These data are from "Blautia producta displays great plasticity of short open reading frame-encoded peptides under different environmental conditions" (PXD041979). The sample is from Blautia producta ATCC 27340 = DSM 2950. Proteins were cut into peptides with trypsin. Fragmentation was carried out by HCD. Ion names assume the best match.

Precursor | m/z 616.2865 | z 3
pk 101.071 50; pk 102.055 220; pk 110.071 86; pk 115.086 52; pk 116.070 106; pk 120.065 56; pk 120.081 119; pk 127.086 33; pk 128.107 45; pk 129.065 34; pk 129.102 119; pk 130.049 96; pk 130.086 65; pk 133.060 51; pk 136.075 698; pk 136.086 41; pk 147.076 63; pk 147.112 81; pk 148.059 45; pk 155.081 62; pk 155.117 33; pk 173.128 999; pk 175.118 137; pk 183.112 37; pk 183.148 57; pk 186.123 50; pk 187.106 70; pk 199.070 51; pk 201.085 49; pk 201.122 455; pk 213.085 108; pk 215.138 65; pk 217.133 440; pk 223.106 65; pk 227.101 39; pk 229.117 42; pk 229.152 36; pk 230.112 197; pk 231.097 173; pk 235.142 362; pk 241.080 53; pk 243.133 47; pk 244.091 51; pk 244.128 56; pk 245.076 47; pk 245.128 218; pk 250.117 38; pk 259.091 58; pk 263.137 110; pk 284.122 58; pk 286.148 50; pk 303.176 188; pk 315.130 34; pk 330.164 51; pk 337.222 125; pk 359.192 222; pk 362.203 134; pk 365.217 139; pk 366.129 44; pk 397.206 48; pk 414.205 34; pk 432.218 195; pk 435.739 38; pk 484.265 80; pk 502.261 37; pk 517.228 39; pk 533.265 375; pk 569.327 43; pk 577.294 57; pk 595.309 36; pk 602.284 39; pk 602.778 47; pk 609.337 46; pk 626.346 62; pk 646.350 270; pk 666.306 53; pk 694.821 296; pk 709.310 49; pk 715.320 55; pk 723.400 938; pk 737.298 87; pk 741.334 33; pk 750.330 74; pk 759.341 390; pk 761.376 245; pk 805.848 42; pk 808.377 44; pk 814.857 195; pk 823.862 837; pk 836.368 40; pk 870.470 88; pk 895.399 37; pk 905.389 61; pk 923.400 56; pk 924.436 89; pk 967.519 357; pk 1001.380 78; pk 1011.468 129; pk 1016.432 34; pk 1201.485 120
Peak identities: -
Peptide: none found
Observed mass: 1845.838 Da